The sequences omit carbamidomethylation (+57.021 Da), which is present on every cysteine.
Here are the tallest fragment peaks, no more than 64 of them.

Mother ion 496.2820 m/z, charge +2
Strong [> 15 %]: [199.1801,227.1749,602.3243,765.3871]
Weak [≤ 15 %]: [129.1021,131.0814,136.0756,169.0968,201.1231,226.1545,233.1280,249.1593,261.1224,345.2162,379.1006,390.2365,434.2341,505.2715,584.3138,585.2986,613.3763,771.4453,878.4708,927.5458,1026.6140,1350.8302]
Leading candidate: ILYPATTGR - 99%
Modified residues: none
Calculated mass: 990.5498 Da
Mass error: -0.4 ppm
Intensity explained: 89%
Bond coverage: 5 of 8
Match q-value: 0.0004
Protein: Peroxiredoxin-6 (PRDX6, P30041)
Residues: 147-155
Species: Homo sapiens
Precursor neutral mass: 990.549 Da
Order not fixed by the main ion series: T6-R9
Peak annotations: 602.32 [y6+] | 765.39 [y7+] | 227.17 [b2+] | 199.18 [a2+] | 136.08 [immonium Y] | 878.47 [y8+] | 505.27 [y5+] | 434.23 [y4+] | 584.31 [y6-H2O+] | 261.12 [YP internal] | 390.24 [b3+] | 169.10 [PA internal] | 233.13 [YP-CO internal] | 585.30 [y6-NH3+]

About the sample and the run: Sample species: Homo sapiens. The samples were not digested with a protease. These spectra were measured on Orbitrap Fusion Lumos.